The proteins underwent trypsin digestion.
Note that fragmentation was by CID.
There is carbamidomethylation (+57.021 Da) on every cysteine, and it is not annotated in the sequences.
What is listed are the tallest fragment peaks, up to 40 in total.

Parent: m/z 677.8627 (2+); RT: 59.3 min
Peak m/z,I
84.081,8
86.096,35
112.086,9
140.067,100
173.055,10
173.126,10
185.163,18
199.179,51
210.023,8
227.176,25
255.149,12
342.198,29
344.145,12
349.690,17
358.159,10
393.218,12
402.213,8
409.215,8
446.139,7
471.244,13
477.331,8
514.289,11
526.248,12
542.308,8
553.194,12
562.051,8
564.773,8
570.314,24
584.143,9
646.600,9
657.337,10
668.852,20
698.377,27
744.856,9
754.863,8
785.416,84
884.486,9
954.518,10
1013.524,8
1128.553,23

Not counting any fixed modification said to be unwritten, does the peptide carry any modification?
No modifications to list.

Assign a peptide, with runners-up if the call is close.
* LLDEVSPSLPER, 0.99

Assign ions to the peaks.
y4: 514.289
y6: 698.377
y6++: 349.690
y7: 785.416
y7++: 393.218
y8: 884.486
y9: 1013.524
y10: 1128.553
y10++: 564.773
b2: 227.176
b3: 342.198
b4: 471.244
b5: 570.314
b6: 657.337
b9: 954.518
a2: 199.179
precursor-H2O++: 668.852
internal-DEV: 344.145
internal-LDE: 358.159
immonium L/I: 86.096
immonium R-NH3: 112.086